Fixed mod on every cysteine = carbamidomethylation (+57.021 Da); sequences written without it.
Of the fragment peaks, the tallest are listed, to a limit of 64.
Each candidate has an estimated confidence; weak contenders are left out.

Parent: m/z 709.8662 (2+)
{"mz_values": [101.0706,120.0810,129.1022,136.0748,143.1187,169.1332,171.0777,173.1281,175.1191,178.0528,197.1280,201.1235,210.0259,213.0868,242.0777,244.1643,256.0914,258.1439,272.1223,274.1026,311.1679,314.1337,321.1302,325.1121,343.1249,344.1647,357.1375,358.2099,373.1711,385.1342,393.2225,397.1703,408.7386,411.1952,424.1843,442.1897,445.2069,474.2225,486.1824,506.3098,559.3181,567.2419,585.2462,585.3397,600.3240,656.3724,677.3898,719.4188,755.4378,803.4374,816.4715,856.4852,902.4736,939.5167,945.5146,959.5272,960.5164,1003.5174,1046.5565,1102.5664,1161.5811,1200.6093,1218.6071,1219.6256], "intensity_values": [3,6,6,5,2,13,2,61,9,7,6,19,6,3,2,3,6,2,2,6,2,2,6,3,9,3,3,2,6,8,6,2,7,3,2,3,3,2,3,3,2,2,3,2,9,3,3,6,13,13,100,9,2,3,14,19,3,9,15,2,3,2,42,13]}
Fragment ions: 175.1191 -> y1+, 393.2225 -> y3+, 506.3098 -> y4+, 719.4188 -> y7+, 816.4715 -> y8+, 408.7386 -> y8++, 945.5146 -> y9+, 1046.5565 -> y10+, 1161.5811 -> y11+, 1218.6071 -> y12+, 201.1235 -> b2+, 258.1439 -> b3+, 373.1711 -> b4+, 474.2225 -> b5+, 1200.6093 -> y12-H2O+, 585.2462 -> b6-H2O+, 173.1281 -> a2+, 256.0914 -> internal GDT-H2O, 272.1223 -> internal VGD, 274.1026 -> internal GDT, 120.0810 -> imm. F
Matches:
1. TVGDTEPGGVIAFR, 99%
Calculated monoisotopic mass: 1417.7201 Da
Error: -1.6 ppm
Share of listed intensity explained: 59%
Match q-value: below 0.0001
Protein match: Activator of HSP90 ATPase (RAM_24030, A0A9R0UA29)
Protein positions: 35-48
Organism: Amycolatopsis mediterranei
Precursor neutral mass: 1417.718 Da

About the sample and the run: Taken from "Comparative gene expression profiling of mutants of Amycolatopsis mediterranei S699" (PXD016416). Taxonomy: Amycolatopsis mediterranei S699. Enzymatic digestion was performed using trypsin. MS/MS acquired on Q Exactive.